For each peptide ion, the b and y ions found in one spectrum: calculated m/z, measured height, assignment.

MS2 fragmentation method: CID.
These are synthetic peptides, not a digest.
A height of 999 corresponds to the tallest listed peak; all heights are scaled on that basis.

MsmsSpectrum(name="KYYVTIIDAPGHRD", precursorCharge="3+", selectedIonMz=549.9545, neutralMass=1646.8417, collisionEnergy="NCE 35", mz_values=[214.106, 228.118, 290.146, 291.143, 292.166, 326.662, 328.176, 384.175, 427.205, 440.717, 441.260, 455.229, 484.226, 497.259, 498.774, 534.292, 554.297, 581.279, 597.317, 611.329, 652.316, 655.345, 678.849, 760.381, 767.343, 768.429, 880.427, 881.513, 993.511, 996.540, 1067.577, 1094.559, 1193.627, 1221.651], intensity_values=[40, 26, 61, 492, 137, 502, 118, 107, 168, 94, 171, 111, 328, 140, 120, 23, 29, 999, 125, 30, 229, 148, 205, 973, 392, 554, 137, 98, 7, 291, 110, 13, 5, 6], label=["y_3++", "b_3++", "y_2", "y_5++", "b_2", "y_6++", "b_5++", "y_7++", "y_3", "y_8++", "b_7++", "b_3", "y_4", "y_9++", "b_8++", "b_9++", "b_4", "y_5", "y_11++", "b_11++", "y_6", "b_5", "y_12++", "y_13++", "y_7", "b_6", "y_8", "b_7", "y_9", "b_8", "b_9", "y_10", "y_11", "b_11"])

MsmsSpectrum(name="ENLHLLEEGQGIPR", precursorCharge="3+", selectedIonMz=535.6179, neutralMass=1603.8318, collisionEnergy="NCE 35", mz_values=[175.119, 193.132, 221.642, 244.093, 247.622, 272.172, 285.672, 314.182, 357.177, 360.706, 378.704, 385.256, 425.227, 442.277, 443.225, 489.748, 494.236, 499.767, 518.259, 556.309, 570.336, 582.288, 607.320, 610.799, 624.838, 627.357, 667.341, 681.380, 715.867, 720.404, 738.402, 756.400, 849.446, 885.442, 978.489, 998.527, 1035.510, 1111.611, 1163.569, 1220.591], intensity_values=[33, 2, 1, 7, 5, 551, 71, 56, 6, 17, 60, 145, 33, 999, 268, 158, 77, 44, 249, 7, 199, 508, 27, 172, 10, 171, 188, 32, 15, 82, 17, 61, 106, 16, 73, 3, 44, 1, 2, 9], label=["y_1", "y_3++", "y_4++", "b_2", "b_4++", "y_2", "y_5++", "y_6++", "b_3", "b_6++", "y_7++", "y_3", "b_7++", "y_4", "y_8++", "b_8++", "b_4", "y_9++", "b_9++", "y_10++", "y_5", "b_10++", "b_5", "b_11++", "y_11++", "y_6", "b_12++", "y_12++", "b_13++", "b_6", "y_13++", "y_7", "b_7", "y_8", "b_8", "y_9", "b_9", "y_10", "b_10", "b_11"])

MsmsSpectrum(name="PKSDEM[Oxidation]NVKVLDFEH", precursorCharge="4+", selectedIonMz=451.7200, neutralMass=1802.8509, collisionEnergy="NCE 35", mz_values=[143.063, 156.077, 157.097, 214.611, 216.598, 226.155, 274.111, 279.132, 285.119, 296.492, 313.187, 329.515, 330.653, 349.171, 352.650, 380.187, 382.194, 409.671, 416.541, 419.888, 428.214, 432.188, 444.235, 458.231, 459.205, 459.555, 493.769, 497.898, 523.253, 526.908, 547.215, 550.268, 550.790, 557.257, 569.607, 572.787, 624.308, 629.329, 660.299, 686.842, 688.829, 704.292, 746.343, 759.367, 760.377, 789.859, 818.335, 887.462, 917.403, 986.531, 1045.498, 1100.573, 1144.567], intensity_values=[3, 259, 20, 164, 45, 72, 50, 46, 52, 17, 69, 26, 115, 27, 143, 150, 222, 85, 104, 293, 304, 656, 217, 15, 83, 83, 250, 65, 328, 74, 999, 48, 889, 83, 425, 527, 204, 123, 445, 237, 120, 44, 34, 170, 309, 12, 32, 33, 143, 4, 4, 3, 1], label=["y_2++", "y_1", "b_3++", "b_4++", "y_3++", "b_2", "y_4++", "b_5++", "y_2", "y_7+++", "b_3", "y_8+++", "y_5++", "b_9+++", "b_6++", "y_6++", "b_10+++", "b_7++", "y_10+++", "b_11+++", "b_4", "y_3", "y_7++", "b_12+++", "b_8++", "y_11+++", "y_8++", "y_12+++", "b_9++", "y_13+++", "y_4", "b_14+++", "y_9++", "b_5", "y_14+++", "b_10++", "y_10++", "b_11++", "y_5", "b_12++", "y_11++", "b_6", "y_12++", "y_6", "b_13++", "y_13++", "b_7", "y_7", "b_8", "y_8", "b_9", "y_9", "b_10"])

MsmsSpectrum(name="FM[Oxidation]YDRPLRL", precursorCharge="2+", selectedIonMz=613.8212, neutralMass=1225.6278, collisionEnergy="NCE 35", mz_values=[288.203, 295.111, 327.724, 365.155, 385.238, 401.287, 458.174, 466.769, 470.223, 498.340, 540.287, 548.274, 573.201, 654.441, 729.302, 769.468, 826.355, 932.531, 939.439, 1079.567, 1095.540], intensity_values=[18, 72, 999, 2, 41, 7, 54, 59, 16, 286, 27, 221, 319, 220, 85, 4, 4, 10, 30, 3, 1], label=["y_2", "b_2", "y_5++", "b_5++", "y_6++", "y_3", "b_3", "y_7++", "b_7++", "y_4", "y_8++", "b_8++", "b_4", "y_5", "b_5", "y_6", "b_6", "y_7", "b_7", "y_8", "b_8"])

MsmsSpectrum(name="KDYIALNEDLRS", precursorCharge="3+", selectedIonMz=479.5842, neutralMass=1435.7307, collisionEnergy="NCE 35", mz_values=[188.121, 204.100, 244.129, 245.635, 262.151, 296.160, 310.156, 352.703, 367.177, 375.235, 407.193, 409.724, 423.719, 459.238, 474.245, 490.262, 515.780, 520.277, 531.759, 588.301, 591.314, 597.312, 619.305, 654.825, 666.351, 704.398, 733.348, 818.441, 846.432, 917.469, 947.483, 1030.553, 1062.510], intensity_values=[5, 1, 105, 28, 226, 119, 49, 361, 637, 395, 52, 176, 393, 76, 6, 593, 19, 295, 183, 83, 999, 12, 397, 17, 648, 578, 323, 92, 19, 3, 3, 1, 12], label=["y_3++", "b_3++", "b_2", "y_4++", "y_2", "b_5++", "y_5++", "b_6++", "y_6++", "y_3", "b_3", "b_7++", "y_7++", "y_8++", "b_8++", "y_4", "y_9++", "b_4", "b_9++", "b_10++", "b_5", "y_10++", "y_5", "y_11++", "b_11++", "b_6", "y_6", "b_7", "y_7", "y_8", "b_8", "y_9", "b_9"])

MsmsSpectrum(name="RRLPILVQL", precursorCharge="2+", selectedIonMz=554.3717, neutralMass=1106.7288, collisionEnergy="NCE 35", mz_values=[260.160, 262.177, 313.210, 318.719, 359.229, 375.261, 424.795, 426.294, 472.313, 488.824, 523.346, 585.397, 636.430, 682.450, 749.514, 795.534, 848.583, 951.635, 976.641], intensity_values=[64, 13, 63, 101, 32, 480, 655, 65, 19, 999, 39, 3, 65, 95, 104, 41, 145, 32, 26], label=["y_2", "b_4++", "b_2", "b_5++", "y_3", "b_6++", "b_7++", "b_3", "y_4", "b_8++", "b_4", "y_5", "b_5", "y_6", "b_6", "y_7", "b_7", "y_8", "b_8"])

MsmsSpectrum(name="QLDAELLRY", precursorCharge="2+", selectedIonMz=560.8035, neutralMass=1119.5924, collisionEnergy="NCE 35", mz_values=[182.081, 242.150, 338.182, 347.200, 357.177, 428.214, 440.232, 451.266, 470.267, 564.350, 670.341, 693.393, 764.430, 783.425, 879.457, 939.526, 992.541], intensity_values=[188, 155, 859, 21, 69, 59, 65, 999, 826, 84, 63, 583, 215, 94, 549, 79, 21], label=["y_1", "b_2", "y_2", "y_5++", "b_3", "b_4", "y_7++", "y_3", "b_8++", "y_4", "b_6", "y_5", "y_6", "b_7", "y_7", "b_8", "y_8"])

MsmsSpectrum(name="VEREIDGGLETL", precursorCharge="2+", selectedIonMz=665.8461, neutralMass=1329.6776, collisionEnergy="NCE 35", mz_values=[229.118, 233.150, 362.192, 385.219, 400.201, 428.712, 475.276, 485.254, 514.262, 532.298, 549.775, 589.319, 600.299, 616.312, 627.346, 704.346, 742.373, 799.394, 817.430, 856.416, 946.473, 969.500, 1098.543, 1102.574, 1199.590], intensity_values=[20, 115, 68, 24, 6, 12, 12, 31, 49, 110, 167, 65, 999, 30, 184, 102, 137, 34, 18, 58, 32, 214, 388, 32, 26], label=["b_2", "y_2", "y_3", "b_3", "b_7++", "b_8++", "y_4", "b_9++", "b_4", "y_5", "b_10++", "y_6", "b_11++", "y_11++", "b_5", "y_7", "b_6", "b_7", "y_8", "b_8", "y_9", "b_9", "b_10", "y_10", "b_11"])

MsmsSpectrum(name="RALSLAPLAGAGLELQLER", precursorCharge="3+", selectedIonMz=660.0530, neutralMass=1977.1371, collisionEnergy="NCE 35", mz_values=[209.126, 214.634, 228.146, 271.176, 273.156, 304.162, 306.695, 329.698, 341.230, 355.221, 394.219, 411.763, 417.246, 428.262, 447.282, 450.761, 475.793, 479.272, 511.311, 514.790, 539.822, 541.346, 543.301, 545.304, 578.820, 596.364, 612.383, 635.362, 658.388, 683.888, 709.436, 717.427, 719.407, 775.949, 781.457, 787.431, 819.465, 822.520, 837.999, 876.007, 893.557, 900.515, 902.520, 911.525, 950.578, 957.536, 1021.615, 1028.573, 1078.637, 1085.595, 1156.632, 1191.721, 1269.716, 1320.763, 1366.769, 1433.848, 1437.806, 1561.906], intensity_values=[1, 2, 13, 11, 2, 439, 12, 3, 22, 88, 8, 101, 472, 28, 239, 50, 559, 36, 539, 76, 844, 89, 126, 649, 107, 683, 303, 16, 1, 77, 99, 442, 29, 5, 471, 646, 15, 119, 809, 315, 332, 210, 999, 9, 109, 467, 97, 50, 149, 140, 24, 17, 2, 11, 2, 2, 1, 1], label=["y_3++", "b_4++", "b_2", "b_5++", "y_4++", "y_2", "b_6++", "y_5++", "b_3", "b_7++", "y_6++", "b_8++", "y_3", "b_4", "b_9++", "y_7++", "b_10++", "y_8++", "b_11++", "y_9++", "b_12++", "b_5", "y_10++", "y_4", "y_11++", "b_13++", "b_6", "y_12++", "y_5", "y_13++", "b_7", "b_15++", "y_14++", "y_15++", "b_16++", "y_6", "y_16++", "b_8", "b_17++", "y_17++", "b_9", "y_7", "b_18++", "y_18++", "b_10", "y_8", "b_11", "y_9", "b_12", "y_10", "y_11", "b_13", "y_12", "b_14", "y_13", "b_15", "y_14", "b_16"])

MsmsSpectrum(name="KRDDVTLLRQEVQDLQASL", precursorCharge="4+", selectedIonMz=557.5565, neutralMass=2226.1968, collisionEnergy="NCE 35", mz_values=[172.424, 219.134, 239.129, 258.132, 276.824, 285.203, 290.171, 307.666, 314.519, 358.190, 366.552, 400.230, 409.239, 414.732, 418.230, 452.253, 471.274, 485.276, 515.257, 527.962, 531.314, 566.304, 603.999, 613.354, 614.326, 646.341, 670.364, 677.875, 699.375, 715.373, 727.410, 774.399, 791.439, 807.446, 828.457, 848.952, 873.468, 905.495, 941.541, 969.524, 1002.510, 1005.042, 1048.558, 1097.643, 1225.701, 1512.838], intensity_values=[2, 192, 1, 28, 2, 4, 65, 12, 5, 26, 1, 27, 16, 34, 25, 47, 21, 258, 30, 107, 17, 196, 220, 9, 13, 30, 999, 24, 852, 8, 80, 8, 32, 2, 5, 131, 2, 75, 1, 18, 2, 4, 1, 1, 1, 1], label=["b_4+++", "y_2", "b_6+++", "b_4++", "b_7+++", "b_2", "y_3", "b_5++", "b_8+++", "b_6++", "b_9+++", "b_3", "b_10+++", "b_7++", "y_4", "b_11+++", "b_8++", "b_12+++", "b_4", "b_13+++", "y_5", "b_14+++", "b_15+++", "b_10++", "b_5", "y_6", "b_17+++", "b_11++", "b_18+++", "b_6", "b_12++", "y_7", "b_13++", "y_14++", "b_7", "b_14++", "y_8", "b_15++", "b_8", "b_16++", "y_9", "b_17++", "b_18++", "b_9", "b_10", "y_13"])

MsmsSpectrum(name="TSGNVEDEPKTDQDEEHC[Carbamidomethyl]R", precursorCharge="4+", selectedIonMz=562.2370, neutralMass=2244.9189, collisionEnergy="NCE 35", mz_values=[175.119, 189.087, 201.089, 236.608, 244.103, 246.108, 301.129, 325.131, 335.150, 360.151, 363.474, 365.650, 397.156, 439.854, 459.220, 472.205, 472.209, 487.193, 515.220, 544.707, 553.562, 579.767, 588.262, 595.231, 596.576, 601.251, 629.599, 637.281, 659.278, 667.613, 686.620, 691.276, 701.310, 703.289, 707.804, 715.631, 730.294, 758.824, 772.326, 823.345, 829.839, 832.332, 845.321, 894.360, 943.895, 956.396, 973.379, 1029.427, 1036.411], intensity_values=[3, 40, 2, 10, 2, 8, 4, 2, 6, 7, 1, 10, 2, 3, 17, 57, 57, 25, 27, 74, 209, 3, 4, 8, 176, 9, 136, 9, 1, 134, 999, 25, 7, 11, 32, 278, 7, 15, 8, 2, 23, 7, 2, 46, 6, 1, 1, 1, 1], label=["y_1", "b_2", "y_4+++", "y_3++", "y_5+++", "b_3", "y_4++", "y_7+++", "y_2", "b_4", "y_8+++", "y_5++", "y_9+++", "y_10+++", "b_5", "y_11+++", "y_3", "y_7++", "y_12+++", "y_8++", "y_13+++", "b_11++", "b_6", "y_9++", "y_14+++", "y_4", "y_15+++", "b_12++", "y_10++", "y_16+++", "y_17+++", "b_18+++", "b_13++", "b_7", "y_11++", "y_18+++", "y_5", "b_14++", "y_12++", "b_15++", "y_13++", "b_8", "y_6", "y_14++", "y_15++", "b_17++", "y_7", "y_17++", "b_18++"])